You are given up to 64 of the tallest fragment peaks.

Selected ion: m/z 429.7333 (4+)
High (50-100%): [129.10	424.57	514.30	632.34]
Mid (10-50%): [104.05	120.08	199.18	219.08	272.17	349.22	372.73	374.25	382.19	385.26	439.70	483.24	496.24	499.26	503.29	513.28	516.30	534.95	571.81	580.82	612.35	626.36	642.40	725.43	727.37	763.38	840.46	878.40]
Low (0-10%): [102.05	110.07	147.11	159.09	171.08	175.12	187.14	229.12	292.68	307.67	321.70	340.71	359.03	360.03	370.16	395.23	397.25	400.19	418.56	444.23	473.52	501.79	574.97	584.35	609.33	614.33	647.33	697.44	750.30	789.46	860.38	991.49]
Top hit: IIRENVLDMEEARK [secure, 99%]
Mods: none
Molecular formula: C72H126N22O24S
Precursor mass error: +0.3 ppm
Share of listed intensity explained: 46%
Backbone bonds with an ion: 9 of 13
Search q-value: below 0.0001
Species: Akkermansia muciniphila
Precursor neutral mass: 1714.904 Da
Fragment matches: 129.10 y1-H2O, 632.34 y5, 878.40 y7, 503.29 y4, 626.36 b5, 439.70 y7²⁺, 382.19 y6²⁺, 763.38 y6, 104.05 immonium M, 496.24 y8²⁺, 534.95 y13³⁺, 513.28 int IREN, 725.43 b6, 374.25 y3, 499.26 int RENV, 199.18 a2, 102.05 immonium E, 614.33 y5-H2O, 697.44 a6, 860.38 y7-H2O, 307.67 y5-H2O²⁺, 147.11 y1, 991.49 y8
Likely also present: KEELFKELPR, charge 3, m/z 430.25; its peaks: 175.12 y1, 272.17 y2, 385.26 y3, 514.30 y4, 642.40 y5, 789.46 y6

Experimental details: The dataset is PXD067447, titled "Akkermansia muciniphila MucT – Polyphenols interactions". The sample was sourced from Akkermansia muciniphila ATCC BAA-835. Sample conditions: strain: MucT (ATCC BAA-835); material: cells; medium: basal medium; treatment: vehicle control; time: 21 h. Proteolysis: trypsin. Spectra from Orbitrap Exploris 480, fragmentation method HCD.